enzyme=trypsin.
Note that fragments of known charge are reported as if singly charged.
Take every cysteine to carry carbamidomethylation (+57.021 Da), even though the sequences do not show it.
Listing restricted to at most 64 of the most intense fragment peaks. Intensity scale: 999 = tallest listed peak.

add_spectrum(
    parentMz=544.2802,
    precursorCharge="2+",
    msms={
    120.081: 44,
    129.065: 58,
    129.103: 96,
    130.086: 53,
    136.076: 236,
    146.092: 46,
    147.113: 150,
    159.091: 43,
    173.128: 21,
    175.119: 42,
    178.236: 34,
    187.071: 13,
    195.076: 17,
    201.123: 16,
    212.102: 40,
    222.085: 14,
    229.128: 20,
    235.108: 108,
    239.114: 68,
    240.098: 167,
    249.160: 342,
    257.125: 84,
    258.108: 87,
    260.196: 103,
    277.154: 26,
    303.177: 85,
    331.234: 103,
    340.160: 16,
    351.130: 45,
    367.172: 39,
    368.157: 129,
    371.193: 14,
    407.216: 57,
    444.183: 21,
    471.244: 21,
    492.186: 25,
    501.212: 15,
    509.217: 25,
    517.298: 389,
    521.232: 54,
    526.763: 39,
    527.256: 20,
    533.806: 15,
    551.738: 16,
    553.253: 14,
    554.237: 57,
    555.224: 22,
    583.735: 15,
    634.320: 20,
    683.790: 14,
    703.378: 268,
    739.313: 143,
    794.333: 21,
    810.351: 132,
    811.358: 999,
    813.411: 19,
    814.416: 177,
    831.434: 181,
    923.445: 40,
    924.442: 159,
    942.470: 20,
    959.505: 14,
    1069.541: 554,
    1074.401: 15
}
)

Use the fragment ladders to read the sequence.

The precursor, m/z 544.2802 with charge state 2+, has neutral mass 1086.546 Da.

Beginning at water plus a proton (19.018), read the y ions from the C-terminus:
y1 147.113: +128.095 = K
y2 260.196: +113.083 = L/I
y3 331.234: +71.038 = A
y? 517.298: +186.064 = a gap consistent with W, or A + D, or E + G
y? 703.378: +186.080 = W
y? 831.434: +128.056 = Q
y? 959.505: +128.071 = Q
The last y ion falls 128.05 short of MH+, which corresponds to Q

Together the steps give QQQW[186.064 Da]ALK, with each open stretch written as its mass. Any L could be I.

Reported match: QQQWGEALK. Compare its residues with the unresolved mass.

186.064 Da is GE, whose residues add up to 186.064.
The peptide's calculated mass is 1086.546 Da.

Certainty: very high, 99%
Identified fragments: y(1)-H2O (129.103), y(1)-NH3 (130.086), y(1) (147.113), imm. W (159.091), int. GE (187.071), a(2) (229.128), b(2)-H2O (239.114), b(2)-NH3 (240.098), b(2) (257.125), int. GEA (258.108), y(2) (260.196), y(3) (331.234), b(3)-H2O (367.172), b(3)-NH3 (368.157), int. GEAL (371.193), y(7)-H2O^2 (407.216), y(8)-H2O^2 (471.244), int. QWGE (501.212), y(5) (517.298), b(4)-H2O (553.253), b(4)-NH3 (554.237), y(6) (703.378), b(6)-H2O (739.313), b(7)-H2O (810.351), y(7)-NH3 (814.416), y(7) (831.434), b(8)-H2O (923.445), y(8)-NH3 (942.470), y(8) (959.505)